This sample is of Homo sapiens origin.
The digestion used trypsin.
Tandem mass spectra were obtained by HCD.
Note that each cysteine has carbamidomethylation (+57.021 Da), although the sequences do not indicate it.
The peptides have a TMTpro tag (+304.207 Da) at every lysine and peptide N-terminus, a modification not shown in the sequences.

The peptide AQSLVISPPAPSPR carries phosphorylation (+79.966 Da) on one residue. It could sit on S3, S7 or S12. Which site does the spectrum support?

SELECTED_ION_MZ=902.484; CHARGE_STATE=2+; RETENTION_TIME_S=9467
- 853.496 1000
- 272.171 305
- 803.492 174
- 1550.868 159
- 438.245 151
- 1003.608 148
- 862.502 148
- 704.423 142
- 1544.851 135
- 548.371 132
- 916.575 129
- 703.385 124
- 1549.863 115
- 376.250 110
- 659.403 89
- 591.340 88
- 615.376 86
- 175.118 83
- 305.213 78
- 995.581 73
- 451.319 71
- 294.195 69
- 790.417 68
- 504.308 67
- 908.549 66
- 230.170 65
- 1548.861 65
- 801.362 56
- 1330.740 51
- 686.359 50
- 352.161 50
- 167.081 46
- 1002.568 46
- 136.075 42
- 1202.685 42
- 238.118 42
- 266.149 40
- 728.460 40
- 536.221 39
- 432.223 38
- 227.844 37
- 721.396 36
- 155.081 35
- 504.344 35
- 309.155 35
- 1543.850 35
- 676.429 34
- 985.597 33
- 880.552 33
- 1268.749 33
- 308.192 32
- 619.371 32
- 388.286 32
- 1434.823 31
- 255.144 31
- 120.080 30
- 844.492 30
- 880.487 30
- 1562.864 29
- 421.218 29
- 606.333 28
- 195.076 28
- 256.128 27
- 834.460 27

The site is S12: AQSLVISPPAPS[Phospho]PR. Judged by y4 at 536.221, y7 at 801.362 and b7 at 1003.608, the fit is to S12 and not to S7. The fragment evidence, b4 at 704.423, b5 at 803.492 and b7 at 1003.608, agrees with S12 but not with S3.

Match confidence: almost certain, 99%
Identified fragments: y1 (175.118) | y2-NH3 (255.144) | PPA internal (266.149) | y2 (272.171) | whole tag (305.213) | b1 (376.250) | y4-H3PO4 (438.245) | b2 (504.308) | y4 (536.221) | b3 (591.340) | y6-H3PO4 (606.333) | a4 (676.429) | y7-H3PO4 (703.385) | b4 (704.423) | y8-H3PO4 (790.417) | y7 (801.362) | b5 (803.492) | parent-H3PO4²⁺ (853.496) | b6 (916.575) | b7-H2O (985.597) | y10-H3PO4 (1002.568) | b7 (1003.608) | y12-H3PO4 (1202.685) | b10 (1268.749) | y13-H3PO4 (1330.740) | b12-H3PO4 (1434.823)